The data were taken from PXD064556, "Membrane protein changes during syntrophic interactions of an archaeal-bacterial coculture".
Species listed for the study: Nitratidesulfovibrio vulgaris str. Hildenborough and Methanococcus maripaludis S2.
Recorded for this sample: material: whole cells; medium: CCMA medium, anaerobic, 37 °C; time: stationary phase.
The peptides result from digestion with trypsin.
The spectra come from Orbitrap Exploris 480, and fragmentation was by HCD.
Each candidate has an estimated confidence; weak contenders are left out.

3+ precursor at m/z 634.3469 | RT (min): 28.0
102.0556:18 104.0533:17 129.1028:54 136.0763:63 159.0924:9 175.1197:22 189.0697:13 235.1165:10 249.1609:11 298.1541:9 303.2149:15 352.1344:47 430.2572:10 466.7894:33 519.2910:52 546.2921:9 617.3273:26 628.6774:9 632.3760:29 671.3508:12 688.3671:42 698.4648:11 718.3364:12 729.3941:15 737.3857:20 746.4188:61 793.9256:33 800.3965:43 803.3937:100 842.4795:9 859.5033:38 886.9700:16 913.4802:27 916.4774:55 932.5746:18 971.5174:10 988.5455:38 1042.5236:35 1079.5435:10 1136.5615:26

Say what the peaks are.
y1 = 175.1197 | y2 = 303.2149 | y4 = 519.2910 | y5 = 632.3760 | y6 = 746.4188 | y7 = 859.5033 | y7++ = 430.2572 | y8 = 988.5455 | y13++ = 737.3857 | y14++ = 793.9256 | y15++ = 886.9700 | b6 = 671.3508 | b7 = 800.3965 | b8 = 913.4802 | b9 = 1042.5236 | y6-NH3 = 729.3941 | y7-NH3 = 842.4795 | y8-NH3 = 971.5174 | b2-NH3 = 298.1541 | immonium E = 102.0556 | immonium W = 159.0924

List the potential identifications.
KWLGADEIELNISEKR
Chance of being right: 99%
Likely co-fragmented peptide: MGYIDAAELER, 2+, precursor 634.31. Ions: b2 = 189.0697 | b3 = 352.1344 | y4 = 546.2921 | y5 = 617.3273 | y6 = 688.3671 | y7 = 803.3937 | y8 = 916.4774 | y9 = 1079.5435 | y10 = 1136.5615